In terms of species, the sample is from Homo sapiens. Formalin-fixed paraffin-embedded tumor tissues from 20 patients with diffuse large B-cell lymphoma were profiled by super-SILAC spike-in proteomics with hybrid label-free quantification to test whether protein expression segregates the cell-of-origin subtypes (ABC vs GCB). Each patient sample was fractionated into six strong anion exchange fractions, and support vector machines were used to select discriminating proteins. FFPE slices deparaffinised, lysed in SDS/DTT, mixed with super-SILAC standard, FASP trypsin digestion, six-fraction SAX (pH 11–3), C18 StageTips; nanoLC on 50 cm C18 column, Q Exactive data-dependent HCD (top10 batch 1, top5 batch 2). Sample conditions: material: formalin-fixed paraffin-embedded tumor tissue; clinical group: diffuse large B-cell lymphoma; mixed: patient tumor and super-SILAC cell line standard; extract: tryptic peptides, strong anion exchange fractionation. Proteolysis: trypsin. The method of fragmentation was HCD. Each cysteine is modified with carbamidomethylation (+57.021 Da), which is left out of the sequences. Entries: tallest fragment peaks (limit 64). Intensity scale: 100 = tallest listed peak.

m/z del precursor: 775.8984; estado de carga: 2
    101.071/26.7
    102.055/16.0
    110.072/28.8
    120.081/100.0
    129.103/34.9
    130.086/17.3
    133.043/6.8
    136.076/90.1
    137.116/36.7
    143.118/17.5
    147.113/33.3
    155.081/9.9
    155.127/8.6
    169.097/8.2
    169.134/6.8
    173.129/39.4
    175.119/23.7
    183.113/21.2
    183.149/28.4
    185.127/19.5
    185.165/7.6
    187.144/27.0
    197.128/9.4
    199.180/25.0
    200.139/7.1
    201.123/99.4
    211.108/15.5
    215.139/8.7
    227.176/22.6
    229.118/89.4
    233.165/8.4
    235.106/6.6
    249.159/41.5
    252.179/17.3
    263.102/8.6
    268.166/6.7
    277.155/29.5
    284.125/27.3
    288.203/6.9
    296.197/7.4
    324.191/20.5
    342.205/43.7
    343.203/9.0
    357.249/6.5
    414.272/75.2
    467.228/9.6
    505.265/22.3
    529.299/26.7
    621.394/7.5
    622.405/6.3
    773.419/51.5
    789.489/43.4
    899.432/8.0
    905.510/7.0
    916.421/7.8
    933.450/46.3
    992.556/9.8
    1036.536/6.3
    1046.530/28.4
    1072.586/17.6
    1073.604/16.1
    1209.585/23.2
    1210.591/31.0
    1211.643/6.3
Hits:
1. EVIYICPFN(+0.98)GPIK	very high
Theoretical neutral mass: 1549.7851 Da | Precursor error: -1.8 ppm | Explained intensity: 63% | Protein match: Myotubularin (MTM1, Q13496) | Protein's organism: Homo sapiens | Precursor neutral mass: 1549.782 Da
Assignments:
    101.071/26.7 "?"
    102.055/16.0 "a_1"
    110.072/28.8 "?"
    120.081/100.0 "Imm-F"
    129.103/34.9 "y_1-H2O"
    130.086/17.3 "y_1-NH3"
    133.043/6.8 "Imm-C(cam)"
    136.076/90.1 "Imm-Y"
    137.116/36.7 "?"
    143.118/17.5 "?"
    147.113/33.3 "y_1"
    155.081/9.9 "int. GP"
    155.127/8.6 "?"
    169.097/8.2 "?"
    169.134/6.8 "?"
    173.129/39.4 "?"
    175.119/23.7 "?"
    183.113/21.2 "?"
    183.149/28.4 "?"
    185.127/19.5 "?"
    185.165/7.6 "?"
    187.144/27.0 "?"
    197.128/9.4 "?"
    199.180/25.0 "?"
    200.139/7.1 "?"
    201.123/99.4 "a_2"
    211.108/15.5 "b_2-H2O"
    215.139/8.7 "?"
    227.176/22.6 "?"
    229.118/89.4 "b_2"
    233.165/8.4 "?"
    235.106/6.6 "int. FN(+0.98)-CO"
    249.159/41.5 "int. IY-CO"
    252.179/17.3 "?"
    263.102/8.6 "int. FN(+0.98)"
    268.166/6.7 "int. GPI"
    277.155/29.5 "int. IY"
    284.125/27.3 "?"
    288.203/6.9 "?"
    296.197/7.4 "?"
    324.191/20.5 "b_3-H2O"
    342.205/43.7 "b_3"
    343.203/9.0 "?"
    357.249/6.5 "y_3"
    414.272/75.2 "y_4"
    467.228/9.6 "y_8²⁺"
    505.265/22.3 "b_4"
    529.299/26.7 "y_5"
    621.394/7.5 "?"
    622.405/6.3 "?"
    773.419/51.5 "y_7"
    789.489/43.4 "?"
    899.432/8.0 "?"
    905.510/7.0 "?"
    916.421/7.8 "y_8-NH3"
    933.450/46.3 "y_8"
    992.556/9.8 "?"
    1036.536/6.3 "?"
    1046.530/28.4 "y_9"
    1072.586/17.6 "?"
    1073.604/16.1 "?"
    1209.585/23.2 "y_10"
    1210.591/31.0 "y_10 13C"
    1211.643/6.3 "?"